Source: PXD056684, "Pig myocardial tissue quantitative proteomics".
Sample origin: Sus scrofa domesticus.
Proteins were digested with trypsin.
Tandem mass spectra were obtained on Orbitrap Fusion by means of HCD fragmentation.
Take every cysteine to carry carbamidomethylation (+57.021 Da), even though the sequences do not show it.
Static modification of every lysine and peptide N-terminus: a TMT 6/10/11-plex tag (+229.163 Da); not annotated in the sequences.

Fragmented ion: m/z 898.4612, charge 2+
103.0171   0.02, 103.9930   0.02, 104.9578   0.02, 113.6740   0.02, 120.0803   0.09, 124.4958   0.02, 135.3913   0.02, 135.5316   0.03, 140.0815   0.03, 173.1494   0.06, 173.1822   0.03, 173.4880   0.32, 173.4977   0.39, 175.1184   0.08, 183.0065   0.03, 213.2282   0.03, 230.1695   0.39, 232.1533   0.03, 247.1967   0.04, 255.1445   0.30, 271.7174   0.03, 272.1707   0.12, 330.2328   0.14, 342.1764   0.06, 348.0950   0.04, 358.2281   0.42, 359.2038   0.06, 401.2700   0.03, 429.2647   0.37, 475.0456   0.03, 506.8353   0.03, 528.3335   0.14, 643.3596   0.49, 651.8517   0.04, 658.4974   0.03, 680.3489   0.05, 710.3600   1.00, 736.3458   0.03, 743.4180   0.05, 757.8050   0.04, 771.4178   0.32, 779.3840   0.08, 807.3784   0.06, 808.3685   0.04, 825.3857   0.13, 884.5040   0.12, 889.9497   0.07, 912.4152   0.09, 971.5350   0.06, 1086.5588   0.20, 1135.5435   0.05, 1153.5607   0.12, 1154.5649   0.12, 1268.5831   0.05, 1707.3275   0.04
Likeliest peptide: QAVDQISN(deam)GFFSPR (very strong, 99%)
Neutral mass: 1794.908 Da
Peak annotations:
120.08 imm(F)
175.12 y1
230.17 whole tag
255.14 y2-NH3
272.17 y2
330.23 a1
342.18 y3-NH3
358.23 b1
359.20 y3
401.27 a2
429.26 b2
528.33 b3
643.36 b4
710.36 y6
743.42 a5
771.42 b5
807.38 y7-H2O
825.39 y7
884.50 b6
889.95 p-NH3++
912.42 y8
971.54 b7
1086.56 b8
1135.54 y10-H2O
1153.56 y10
1154.56 y10 iso1
1268.58 y11